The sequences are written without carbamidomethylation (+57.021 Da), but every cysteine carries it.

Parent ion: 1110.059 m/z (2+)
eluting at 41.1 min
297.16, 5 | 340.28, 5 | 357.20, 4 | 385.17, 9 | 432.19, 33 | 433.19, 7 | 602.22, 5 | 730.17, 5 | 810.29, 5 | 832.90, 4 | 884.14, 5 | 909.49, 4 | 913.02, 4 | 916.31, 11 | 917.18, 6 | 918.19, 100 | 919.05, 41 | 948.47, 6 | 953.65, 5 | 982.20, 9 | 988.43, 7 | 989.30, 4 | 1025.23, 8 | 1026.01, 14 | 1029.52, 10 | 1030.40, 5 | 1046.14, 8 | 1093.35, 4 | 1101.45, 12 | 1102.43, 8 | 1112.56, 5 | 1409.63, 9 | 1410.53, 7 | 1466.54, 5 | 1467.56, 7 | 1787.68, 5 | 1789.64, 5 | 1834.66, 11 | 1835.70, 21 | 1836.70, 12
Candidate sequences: {"GAQGAP[+15.9949]GPTGPP[+15.9949]GLIGEQGIP[+15.9949]GSR": "65%"}
Observed mass: 2218.103 Da
Fragment matches:
297.16, 5 [b4-NH3] | 340.28, 5 [unknown] | 357.20, 4 [a5] | 385.17, 9 [b5] | 432.19, 33 [y4] | 433.19, 7 [y4 13C] | 602.22, 5 [y6] | 730.17, 5 [y7] | 810.29, 5 [b10] | 832.90, 4 [y17++] | 884.14, 5 [unknown] | 909.49, 4 [unknown] | 913.02, 4 [unknown] | 916.31, 11 [y9] | 917.18, 6 [y9 13C] | 918.19, 100 [y19++] | 919.05, 41 [unknown] | 948.47, 6 [unknown] | 953.65, 5 [y20++] | 982.20, 9 [y21++] | 988.43, 7 [unknown] | 989.30, 4 [unknown] | 1025.23, 8 [unknown] | 1026.01, 14 [unknown] | 1029.52, 10 [y10] | 1030.40, 5 [y10 13C] | 1046.14, 8 [y22++] | 1093.35, 4 [unknown] | 1101.45, 12 [unknown] | 1102.43, 8 [unknown] | 1112.56, 5 [unknown] | 1409.63, 9 [y14] | 1410.53, 7 [y14 13C] | 1466.54, 5 [y15] | 1467.56, 7 [unknown] | 1787.68, 5 [b20] | 1789.64, 5 [unknown] | 1834.66, 11 [y19] | 1835.70, 21 [unknown] | 1836.70, 12 [unknown]

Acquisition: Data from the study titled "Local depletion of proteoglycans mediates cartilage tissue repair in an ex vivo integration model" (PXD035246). The sample originates from Sus scrofa domesticus. Conditions of this sample: material: articular cartilage explant; medium: SILAC DMEM with 10% dialyzed FBS, heavy arginine and lysine. The peptides come from proteins digested with trypsin. Measured on Orbitrap Fusion Lumos (HCD). Fragment tolerance: 0.5 m/z.